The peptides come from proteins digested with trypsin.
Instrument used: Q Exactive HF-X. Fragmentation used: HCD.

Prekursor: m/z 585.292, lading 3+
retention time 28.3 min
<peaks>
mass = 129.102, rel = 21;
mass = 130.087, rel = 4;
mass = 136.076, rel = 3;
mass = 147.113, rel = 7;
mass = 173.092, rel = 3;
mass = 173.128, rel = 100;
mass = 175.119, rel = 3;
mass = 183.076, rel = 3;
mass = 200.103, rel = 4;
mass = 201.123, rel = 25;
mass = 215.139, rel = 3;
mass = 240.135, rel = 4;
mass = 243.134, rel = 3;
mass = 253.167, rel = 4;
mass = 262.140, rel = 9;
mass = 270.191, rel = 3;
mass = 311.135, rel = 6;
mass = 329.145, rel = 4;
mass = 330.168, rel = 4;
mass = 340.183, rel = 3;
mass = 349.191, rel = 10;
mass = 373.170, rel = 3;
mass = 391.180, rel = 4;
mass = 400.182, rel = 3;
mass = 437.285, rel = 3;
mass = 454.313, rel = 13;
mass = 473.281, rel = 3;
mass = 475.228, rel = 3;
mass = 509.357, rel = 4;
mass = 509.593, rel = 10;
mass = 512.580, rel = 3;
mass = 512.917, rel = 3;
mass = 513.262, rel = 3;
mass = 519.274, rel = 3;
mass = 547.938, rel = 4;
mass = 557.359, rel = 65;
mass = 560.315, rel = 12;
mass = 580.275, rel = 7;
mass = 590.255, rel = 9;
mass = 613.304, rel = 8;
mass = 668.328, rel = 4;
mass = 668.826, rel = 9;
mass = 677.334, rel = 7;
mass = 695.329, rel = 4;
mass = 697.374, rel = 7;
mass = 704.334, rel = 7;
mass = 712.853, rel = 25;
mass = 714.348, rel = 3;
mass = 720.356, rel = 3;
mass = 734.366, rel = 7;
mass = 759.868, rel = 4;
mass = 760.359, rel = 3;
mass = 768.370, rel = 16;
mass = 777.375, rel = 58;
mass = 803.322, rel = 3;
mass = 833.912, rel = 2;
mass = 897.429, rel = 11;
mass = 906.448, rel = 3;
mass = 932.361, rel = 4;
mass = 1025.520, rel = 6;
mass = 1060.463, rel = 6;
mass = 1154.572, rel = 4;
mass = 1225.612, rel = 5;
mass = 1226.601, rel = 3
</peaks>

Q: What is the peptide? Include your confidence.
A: SLEAQAEKYSQKEDK
P(correct): 0.99

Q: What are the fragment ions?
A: 147.11 [y1] | 262.14 [y2] | 391.18 [y3] | 519.27 [y4] | 734.37 [y6] | 897.43 [y7] | 1025.52 [y8] | 513.26 [y8^2] | 1154.57 [y9] | 1225.61 [y10] | 613.30 [y10^2] | 677.33 [y11^2] | 712.85 [y12^2] | 777.38 [y13^2] | 833.91 [y14^2] | 201.12 [b2] | 330.17 [b3] | 129.10 [y1-H2O] | 130.09 [y1-NH3] | 373.17 [y3-H2O] | 668.33 [y11-H2O^2] | 668.83 [y11-NH3^2] | 704.33 [y12-NH3^2] | 768.37 [y13-H2O^2] | 173.13 [a2] | 200.10 [internal-AQ] | 215.14 [internal-LE-CO] | 243.13 [internal-LE] | 311.14 [internal-EAQ-H2O] | 329.15 [internal-EAQ] | 400.18 [internal-EAQA] | 136.08 [imm(Y)]

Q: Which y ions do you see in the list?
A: y1, y2, y3, y4, y6, y7, y8, y9, y10, y11, y12, y13 and y14.

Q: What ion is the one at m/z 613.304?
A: Ion: y10^2. m/z: 613.304. Corresponds to the last 10 residues (AEKYSQKEDK), charge 2+.

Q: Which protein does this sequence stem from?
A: Tropomyosin alpha-3 chain (Tpm3, P21107), residues 207 to 221; the same sequence is also encoded elsewhere (other genes: 1).